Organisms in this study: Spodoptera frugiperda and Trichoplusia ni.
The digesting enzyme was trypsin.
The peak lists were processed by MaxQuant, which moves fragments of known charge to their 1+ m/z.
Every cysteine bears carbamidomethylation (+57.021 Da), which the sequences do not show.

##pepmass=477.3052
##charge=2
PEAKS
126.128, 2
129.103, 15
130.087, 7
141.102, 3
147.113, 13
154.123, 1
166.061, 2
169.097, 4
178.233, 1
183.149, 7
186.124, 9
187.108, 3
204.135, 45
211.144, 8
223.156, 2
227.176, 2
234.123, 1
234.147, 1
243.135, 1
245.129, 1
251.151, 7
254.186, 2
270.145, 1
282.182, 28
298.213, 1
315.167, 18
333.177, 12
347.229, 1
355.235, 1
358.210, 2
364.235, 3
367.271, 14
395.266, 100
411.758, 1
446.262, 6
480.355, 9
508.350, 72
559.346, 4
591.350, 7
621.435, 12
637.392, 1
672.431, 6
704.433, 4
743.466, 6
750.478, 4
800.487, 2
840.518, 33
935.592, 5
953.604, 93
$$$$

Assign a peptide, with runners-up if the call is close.
AIPLLLEGK
Probability: 98%

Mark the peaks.
  129.10 y1-H2O
  130.09 y1-NH3
  147.11 y1
  183.15 internal IP-CO
  186.12 y2-H2O
  187.11 y2-NH3
  204.14 y2
  211.14 internal IP
  227.18 internal LL
  243.14 internal LE
  254.19 a3
  282.18 b3
  315.17 y3-H2O
  333.18 y3
  367.27 a4
  395.27 b4
  446.26 y4
  480.36 a5
  508.35 b5
  559.35 y5
  621.44 b6
  672.43 y6
  750.48 b7
  953.60 prec

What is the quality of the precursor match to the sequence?
The mass error is +0.1 ppm, as the calculated m/z is 477.3051.

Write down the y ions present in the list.
y1, y2, y3, y4, y5 and y6.

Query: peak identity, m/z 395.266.
m/z 395.266 is b4: the first 4 residues (AIPL), charge 1+.